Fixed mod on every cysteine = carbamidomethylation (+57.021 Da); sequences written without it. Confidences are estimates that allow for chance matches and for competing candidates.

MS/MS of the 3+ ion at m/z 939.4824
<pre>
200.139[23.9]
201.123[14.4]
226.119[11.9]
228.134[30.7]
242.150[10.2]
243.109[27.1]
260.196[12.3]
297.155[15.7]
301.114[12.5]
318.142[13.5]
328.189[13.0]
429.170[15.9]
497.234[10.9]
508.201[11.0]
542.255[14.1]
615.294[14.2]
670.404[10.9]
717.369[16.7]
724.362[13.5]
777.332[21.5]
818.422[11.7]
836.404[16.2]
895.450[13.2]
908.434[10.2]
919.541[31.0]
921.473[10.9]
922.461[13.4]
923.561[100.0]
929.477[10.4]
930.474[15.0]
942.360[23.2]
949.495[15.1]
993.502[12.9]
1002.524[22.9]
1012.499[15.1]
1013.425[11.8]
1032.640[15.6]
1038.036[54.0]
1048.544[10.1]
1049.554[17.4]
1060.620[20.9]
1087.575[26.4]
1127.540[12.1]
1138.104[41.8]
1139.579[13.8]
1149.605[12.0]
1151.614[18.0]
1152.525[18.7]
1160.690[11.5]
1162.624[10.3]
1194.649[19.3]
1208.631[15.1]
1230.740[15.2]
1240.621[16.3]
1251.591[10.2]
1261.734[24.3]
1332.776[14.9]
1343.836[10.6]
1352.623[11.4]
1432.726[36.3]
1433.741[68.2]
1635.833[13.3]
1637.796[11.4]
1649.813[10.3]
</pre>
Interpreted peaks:
  260.196 y2 +LK
  923.561 y8
  1060.620 y9 +H
  1230.740 y11 +GL
  1002.524 y18^2+
  1038.036 y19^2+ +A
  1087.575 y20^2+ +V
  1138.104 y21^2+ +T
  1194.649 y22^2+ +L
  301.114 b3 +GEN
  429.170 b4 +Q
  542.255 b5 +L
  929.477 y17-NH3^2+
  993.502 y18-H2O^2+
  724.362 b7-H2O
Candidates:
1. GENQLTVAEGTEEDLGLHPPVQELLK	90%
Theoretical neutral mass: 2815.4240 Da
Precursor error: +0.5 ppm
Cleavages seen: 10 of 25
Protein: L-tryptophan decarboxylase PsiD-like domain-containing protein (PMEA_00021086, A0AAU9XCW9)
Order taken from the database: G1-N3, E9-L15, G16-L17, P19-L24, L25-K26

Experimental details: Organism(s): Pocillopora acuta. Sample conditions: material: whole larvae (pool of 10); time: stage 4 settler. The digesting enzyme was trypsin. Instrument: Q Exactive HF (fragmentation by HCD).